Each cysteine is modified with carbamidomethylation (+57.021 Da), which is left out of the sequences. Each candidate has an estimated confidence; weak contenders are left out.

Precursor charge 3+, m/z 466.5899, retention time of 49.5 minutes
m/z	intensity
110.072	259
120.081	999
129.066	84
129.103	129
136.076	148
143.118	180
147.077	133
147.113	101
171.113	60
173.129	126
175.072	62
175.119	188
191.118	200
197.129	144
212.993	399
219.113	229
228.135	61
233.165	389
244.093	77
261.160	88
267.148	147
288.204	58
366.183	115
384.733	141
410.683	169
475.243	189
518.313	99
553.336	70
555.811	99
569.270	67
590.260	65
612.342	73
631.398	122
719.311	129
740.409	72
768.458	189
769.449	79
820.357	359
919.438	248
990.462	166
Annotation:
mz,ion
110.072,imm(H)
147.077,a2
175.072,b2
175.119,y1
384.733,y6^2+
518.313,y4
555.811,y9^2+
631.398,y5
768.458,y6
Candidate: SSINEVHLVIMR
Assignment confidence: 99%
PTMs: none
Calculated mass: 1396.7497 Da
Precursor mass error: -1.3 ppm
Bond coverage: 6 of 11
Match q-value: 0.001
Protein: E3 ubiquitin-protein ligase UBR4 isoform X1 (ubr4, A0AC58IL79)
Position in protein: 3115-3126
Organism: Danio rerio
Stretches of unproven order: N4-V6, V9-M11

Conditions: Sample origin: Danio rerio. Recorded for this sample: material: gastrointestinal tract. Digestion enzyme: trypsin. Instrument: Q Exactive HF (fragmentation by HCD).